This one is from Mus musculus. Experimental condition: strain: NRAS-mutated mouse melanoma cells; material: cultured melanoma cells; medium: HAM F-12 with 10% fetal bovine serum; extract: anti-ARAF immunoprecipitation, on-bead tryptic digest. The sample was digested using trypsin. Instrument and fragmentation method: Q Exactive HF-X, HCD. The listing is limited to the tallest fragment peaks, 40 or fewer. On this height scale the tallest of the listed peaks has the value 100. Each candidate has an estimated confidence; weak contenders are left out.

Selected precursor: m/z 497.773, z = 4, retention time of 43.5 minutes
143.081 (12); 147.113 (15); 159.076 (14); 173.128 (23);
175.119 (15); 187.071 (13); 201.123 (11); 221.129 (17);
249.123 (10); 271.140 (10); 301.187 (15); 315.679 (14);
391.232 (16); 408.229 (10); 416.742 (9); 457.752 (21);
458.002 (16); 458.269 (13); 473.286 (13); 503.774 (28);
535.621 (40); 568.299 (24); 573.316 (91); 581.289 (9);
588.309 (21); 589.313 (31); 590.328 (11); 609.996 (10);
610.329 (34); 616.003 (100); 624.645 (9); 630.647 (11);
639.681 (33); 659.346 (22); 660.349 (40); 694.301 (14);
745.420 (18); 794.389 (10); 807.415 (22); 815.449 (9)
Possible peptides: {"AAQLAREIESSPQYRLR": "very strong"}
Mods: none | Theoretical neutral mass: 1987.0599 Da | Backbone bonds with an ion: 8 of 16 | Protein: Ataxin-2-like protein (Atxn2l, Q7TQH0) | Taxon: Mus musculus | Order not fixed by the main ion series: A5-I8, P12-L16
Assigned peaks:
143.081 (12) <b2>; 147.113 (15) <none>; 159.076 (14) <none>; 173.128 (23) <none>;
175.119 (15) <y1>; 187.071 (13) <none>; 201.123 (11) <none>; 221.129 (17) <none>;
249.123 (10) <none>; 271.140 (10) <b3>; 301.187 (15) <none>; 315.679 (14) <none>;
391.232 (16) <none>; 408.229 (10) <y6-NH3 2+>; 416.742 (9) <y6 2+>; 457.752 (21) <none>;
458.002 (16) <none>; 458.269 (13) <none>; 473.286 (13) <none>; 503.774 (28) <y8 2+>;
535.621 (40) <y13 3+>; 568.299 (24) <y9 2+>; 573.316 (91) <y14 3+>; 581.289 (9) <none>;
588.309 (21) <none>; 589.313 (31) <none>; 590.328 (11) <none>; 609.996 (10) <none>;
610.329 (34) <none>; 616.003 (100) <y15 3+>; 624.645 (9) <none>; 630.647 (11) <none>;
639.681 (33) <y16 3+>; 659.346 (22) <none>; 660.349 (40) <none>; 694.301 (14) <none>;
745.420 (18) <none>; 794.389 (10) <none>; 807.415 (22) <none>; 815.449 (9) <y6-NH3>